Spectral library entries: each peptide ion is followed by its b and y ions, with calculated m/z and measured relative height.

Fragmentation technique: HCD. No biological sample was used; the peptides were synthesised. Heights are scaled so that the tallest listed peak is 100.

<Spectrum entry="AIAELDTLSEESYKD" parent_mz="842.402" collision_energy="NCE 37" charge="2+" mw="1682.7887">
<masses>185.128 256.166 262.140 385.208 425.203 512.235 613.319 641.278 714.367 770.320 857.352 970.436 1071.484 1186.511 1299.595 1428.638 1499.675</masses>
<heights>100 48 44 24 13 28 1 15 2 9 25 8 10 11 7 3 4</heights>
<assignment>"b2" "b3" "y2" "b4" "y3" "y4" "b6" "y5" "b7" "y6" "y7" "y8" "y9" "y10" "y11" "y12" "y13"</assignment>
</Spectrum>

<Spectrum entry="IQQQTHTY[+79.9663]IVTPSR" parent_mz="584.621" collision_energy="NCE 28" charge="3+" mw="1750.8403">
<masses>175.119 242.150 359.204 370.208 460.251 508.744 540.729 559.320 577.274 597.271 627.798 672.404 691.827 755.856 819.885 915.434 1016.481 1080.451 1153.540 1254.588</masses>
<heights>11 100 94 4 83 14 32 66 35 5 48 41 7 41 23 28 47 5 15 11</heights>
<assignment>"y1" "b2" "y3" "b3" "y4" "y8++" "b8++" "y5" "y9++" "b9++" "y10++" "y6" "y11++" "y12++" "y13++" "y7" "y8" "b8" "y9" "y10"</assignment>
</Spectrum>

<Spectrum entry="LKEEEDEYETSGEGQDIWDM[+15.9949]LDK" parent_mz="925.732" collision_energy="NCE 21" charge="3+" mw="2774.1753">
<masses>147.113 242.186 262.140 371.229 375.224 412.186 468.728 500.271 518.727 522.259 583.248 590.271 618.782 629.314 633.772 637.286 677.288 683.303 705.799 711.814 744.341 755.330 770.320 798.831 805.854 823.365 862.860 870.375 873.384 920.374 936.450 951.907 976.916 1016.428 1036.447 1051.476 1069.955 1127.469 1165.490 1179.535 1200.987 1236.557 1257.529 1266.537 1315.042 1353.569 1365.599 1410.591 1422.621 1509.653 1539.633 1596.655 1610.700</masses>
<heights>8 6 17 2 10 2 4 3 2 13 8 6 17 8 11 45 4 8 9 22 9 24 35 16 27 97 29 10 16 100 27 8 36 2 20 55 11 6 30 11 6 43 5 17 5 11 5 7 14 8 12 4 3</heights>
<assignment>"y1" "b2" "y2" "b3" "y3" "y6++" "y7++" "b4" "b8++" "y4" "b9++" "y9++" "y10++" "b5" "b10++" "y5" "b11++" "y11++" "b12++" "y12++" "b6" "y13++" "b13++" "b14++" "y14++" "y6" "b15++" "y15++" "b7" "b16++" "y7" "y16++" "b17++" "y17++" "b8" "y8" "b18++" "b19++" "b9" "y9" "b20++" "y10" "b21++" "b10" "b22++" "b11" "y11" "b12" "y12" "y13" "b13" "b14" "y14"</assignment>
</Spectrum>

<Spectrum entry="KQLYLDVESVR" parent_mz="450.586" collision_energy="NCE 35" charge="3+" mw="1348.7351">
<masses>175.119 181.113 257.161 274.187 295.169 361.219 370.245 490.262 533.308 589.330 646.392 704.357 761.419 817.441 860.488</masses>
<heights>42 1 11 7 2 60 15 100 38 30 10 32 38 3 4</heights>
<assignment>"y1" "y3++" "b2" "y2" "y5++" "y3" "b3" "y4" "b4" "y5" "b5" "y6" "b6" "y7" "b7"</assignment>
</Spectrum>

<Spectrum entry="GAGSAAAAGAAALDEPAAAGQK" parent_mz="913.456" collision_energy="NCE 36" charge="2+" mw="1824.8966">
<masses>129.066 147.113 186.087 273.119 275.171 332.193 344.156 403.230 415.194 474.267 486.231 545.304 557.268 614.289 642.357 685.326 756.363 771.400 849.426 886.427 999.511 1070.548 1141.585 1212.622 1269.643 1340.680 1411.718 1482.755</masses>
<heights>7 6 9 5 4 27 9 33 11 31 11 5 6 4 100 4 2 21 1 17 15 15 13 5 14 10 5 1</heights>
<assignment>"b2" "y1" "b3" "b4" "y2" "y3" "b5" "y4" "b6" "y5" "b7" "y6" "b8" "b9" "y7" "b10" "b11" "y8" "y20++" "y9" "y10" "y11" "y12" "y13" "y14" "y15" "y16" "y17"</assignment>
</Spectrum>

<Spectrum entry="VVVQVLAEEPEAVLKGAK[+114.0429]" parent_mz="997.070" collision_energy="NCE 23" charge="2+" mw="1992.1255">
<masses>199.144 261.156 298.213 332.193 389.214 426.271 517.309 525.340 630.393 638.424 709.461 729.462 800.499 838.503 848.467 898.002 967.546 1026.594 1155.637 1264.678 1284.679 1355.717 1363.747 1468.801 1567.869 1732.984</masses>
<heights>7 27 7 3 17 28 19 46 19 32 22 8 8 27 21 32 46 100 40 5 45 67 8 41 12 12</heights>
<assignment>"b2" "y1" "b3" "y2" "y3" "b4" "y4" "b5" "y5" "b6" "b7" "y6" "y7" "b8" "y15++" "y16++" "b9" "y9" "y10" "b12" "y11" "y12" "b13" "y13" "y14" "b17"</assignment>
</Spectrum>

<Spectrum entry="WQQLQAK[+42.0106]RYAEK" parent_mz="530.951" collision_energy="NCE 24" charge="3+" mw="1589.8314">
<masses>147.113 276.155 315.145 443.204 454.253 463.248 510.256 518.283 574.825 638.854 658.349 666.357 702.883 722.870 907.500</masses>
<heights>4 2 14 2 3 2 4 7 19 100 1 1 47 3 1</heights>
<assignment>"y1" "y2" "b2" "b3" "y7++" "b7++" "y4" "y8++" "y9++" "y10++" "b10++" "y5" "y11++" "b11++" "y7"</assignment>
</Spectrum>

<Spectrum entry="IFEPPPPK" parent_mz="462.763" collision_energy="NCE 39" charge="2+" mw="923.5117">
<masses>147.113 219.639 244.166 261.160 268.166 341.218 438.271 535.324 664.366 811.435</masses>
<heights>8 2 43 16 6 100 77 47 3 1</heights>
<assignment>"y1" "y4++" "y2" "b2" "y5++" "y3" "y4" "y5" "y6" "y7"</assignment>
</Spectrum>